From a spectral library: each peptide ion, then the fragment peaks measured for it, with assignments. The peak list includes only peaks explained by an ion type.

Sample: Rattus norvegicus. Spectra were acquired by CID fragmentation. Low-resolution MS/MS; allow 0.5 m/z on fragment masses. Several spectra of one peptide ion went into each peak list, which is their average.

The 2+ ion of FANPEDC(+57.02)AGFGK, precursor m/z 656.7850
980.4 100% "y_9";
547.9 73% "y_10^2";
981.5 36% "y_9 13C";
639.3 24% "y_6";
1094.3 16% "y_10";
490.9 13% "y_9^2";
333.2 11% "b_3 or y_3-H2O";
648.0 10% "p-H2O^2";
538.7 7% "y_10-H2O^2";
754.3 7% "y_7";
1095.4 6% "y_10 13C";
674.3 6% "b_6";
1109.4 6% "b_10";
408.3 4% "y_4";
219.1 4% "b_2";
640.3 4% "y_6 13C";
883.3 4% "y_8";
1110.3 3% "b_10 13C";
479.3 2% "y_5";
905.3 2% "b_8";
865.3 2% "y_8-H2O";
755.3 2% "y_7 13C";
675.3 2% "b_6 13C"
How sure: confident

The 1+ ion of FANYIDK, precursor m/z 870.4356
496.2 100% "b_4";
468.2 80% "a_4";
609.3 64% "b_5";
592.3 61% "b_5-NH3";
852.5 57% "p-H2O";
724.4 54% "b_6";
652.4 54% "y_5";
581.3 44% "a_5";
538.3 42% "y_4";
707.3 40% "b_6-NH3";
375.3 36% "y_3";
333.2 35% "b_3";
497.2 21% "b_4 13C";
610.3 18% "b_5 13C";
593.3 16% "b_5-NH3 13C";
706.4 15% "b_6-H2O";
725.3 15% "b_6 13C";
653.4 14% "y_5 13C";
708.4 11% "b_6-NH3 13C";
539.3 10% "y_4 13C";
262.2 8% "y_2"
How sure: confident